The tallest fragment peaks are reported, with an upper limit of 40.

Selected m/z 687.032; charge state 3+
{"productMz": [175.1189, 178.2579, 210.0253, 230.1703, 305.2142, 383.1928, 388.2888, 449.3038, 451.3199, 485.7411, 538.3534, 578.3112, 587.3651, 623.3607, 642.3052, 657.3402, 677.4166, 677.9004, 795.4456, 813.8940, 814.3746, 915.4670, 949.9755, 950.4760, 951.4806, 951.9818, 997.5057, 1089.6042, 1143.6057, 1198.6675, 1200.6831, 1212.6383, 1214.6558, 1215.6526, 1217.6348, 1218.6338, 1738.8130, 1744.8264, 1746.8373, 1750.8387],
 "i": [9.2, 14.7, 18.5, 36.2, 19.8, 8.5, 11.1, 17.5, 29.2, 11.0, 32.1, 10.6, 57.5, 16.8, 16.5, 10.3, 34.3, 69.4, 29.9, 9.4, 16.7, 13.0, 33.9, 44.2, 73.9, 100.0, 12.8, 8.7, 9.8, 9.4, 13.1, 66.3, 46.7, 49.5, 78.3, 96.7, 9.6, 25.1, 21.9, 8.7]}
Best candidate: (tmtpro)-FC(cam)SDRPSEVPEK(tmtpro) [0.90]
PTMs: a TMTpro tag on the N-terminus, carbamidomethylation on C2 and a TMTpro tag on K12 | Formula: C77[13C]14H145N19[15N]4O28S | Monoisotopic mass: 2058.0701 Da | Bonds covered: 5 of 11 | Protein match: Acyl-coenzyme A diphosphatase NUDT19 (Nudt19, P11930) | Protein positions: 258-269 | Taxon: Mus musculus | Neutral mass: 2058.074 Da | Residues whose order the peaks leave open: F1-D4, P6-E8, P10-E11
Peak identities: y3 677.42, y1 451.32, whole tag 305.21, y8++ 623.36, b4 814.37, b8++ 642.31, b5++ 485.74, y7 1089.60

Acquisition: This sample is of Mus musculus origin. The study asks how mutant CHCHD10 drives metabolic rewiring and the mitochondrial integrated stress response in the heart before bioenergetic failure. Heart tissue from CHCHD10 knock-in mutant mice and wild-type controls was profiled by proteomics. The sample: material: heart. The proteins had been digested by trypsin. The instrument in this experiment was Orbitrap Fusion Lumos; ions were fragmented by HCD.